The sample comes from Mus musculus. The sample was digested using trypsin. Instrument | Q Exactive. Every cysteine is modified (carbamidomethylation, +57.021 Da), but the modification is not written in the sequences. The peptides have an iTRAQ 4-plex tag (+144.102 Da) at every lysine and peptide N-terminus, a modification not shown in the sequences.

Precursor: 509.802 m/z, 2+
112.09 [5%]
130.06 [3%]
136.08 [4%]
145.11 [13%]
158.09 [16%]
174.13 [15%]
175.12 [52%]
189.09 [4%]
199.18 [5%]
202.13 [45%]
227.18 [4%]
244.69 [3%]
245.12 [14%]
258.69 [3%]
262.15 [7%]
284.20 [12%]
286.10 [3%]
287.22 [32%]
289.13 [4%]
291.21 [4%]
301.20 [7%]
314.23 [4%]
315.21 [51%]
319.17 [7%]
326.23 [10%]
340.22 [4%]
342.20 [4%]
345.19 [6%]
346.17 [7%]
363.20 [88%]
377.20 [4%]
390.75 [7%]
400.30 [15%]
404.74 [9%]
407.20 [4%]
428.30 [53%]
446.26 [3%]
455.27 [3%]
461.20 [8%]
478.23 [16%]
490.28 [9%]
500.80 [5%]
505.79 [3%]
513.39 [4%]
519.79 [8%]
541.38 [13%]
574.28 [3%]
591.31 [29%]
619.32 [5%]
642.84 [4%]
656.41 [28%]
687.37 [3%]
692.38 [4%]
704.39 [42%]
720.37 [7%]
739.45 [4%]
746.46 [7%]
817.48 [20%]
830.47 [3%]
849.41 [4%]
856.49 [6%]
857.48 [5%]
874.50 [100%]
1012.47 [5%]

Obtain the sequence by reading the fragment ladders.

From precursor m/z 509.802 and charge 2+, the neutral mass comes to 1017.589 Da.

Take water plus a proton (19.018) as the start and read the y series from the C-terminus:
y1 175.12: +156.10 = R
y2 262.15: +87.03 = S
y3 363.20: +101.05 = T
y4 478.23: +115.03 = D
y5 591.31: +113.08 = L/I
y6 704.39: +113.08 = L/I
y7 817.48: +113.09 = L/I
Step from the final y ion to the whole peptide (MH+): 201.12 = G with the terminal +144.10

b ladder, starting at 1.007 for a proton, read from the N-terminus:
b1 202.13: +201.12 = G with the terminal +144.10
b2 315.21: +113.08 = L/I
b3 428.30: +113.09 = L/I
b4 541.38: +113.08 = L/I
b5 656.41: +115.03 = D
From the last b ion up to MH+ less water: 344.18 = a gap, left open

Peptide match GILIDTSR; calc. mass 1017.594 Da. Caveat: nothing in these steps tells L from I.

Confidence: almost certain, 99%
Marked peaks:
112.09	Imm-R-NH3
145.11	cleaved tag
158.09	y1-NH3
174.13	a1
175.12	y1
189.09	int. TS
199.18	int. IL-CO
202.13	b1
227.18	int. IL
245.12	y2-NH3
262.15	y2
287.22	a2
315.21	b2
342.20	int. LID
345.19	y3-H2O
346.17	y3-NH3
363.20	y3
400.30	a3
428.30	b3
461.20	y4-NH3
478.23	y4
500.80	precursor-H2O^2+
513.39	a4
541.38	b4
574.28	y5-NH3
591.31	y5
656.41	b5
687.37	y6-NH3
704.39	y6
739.45	b6-H2O
817.48	y7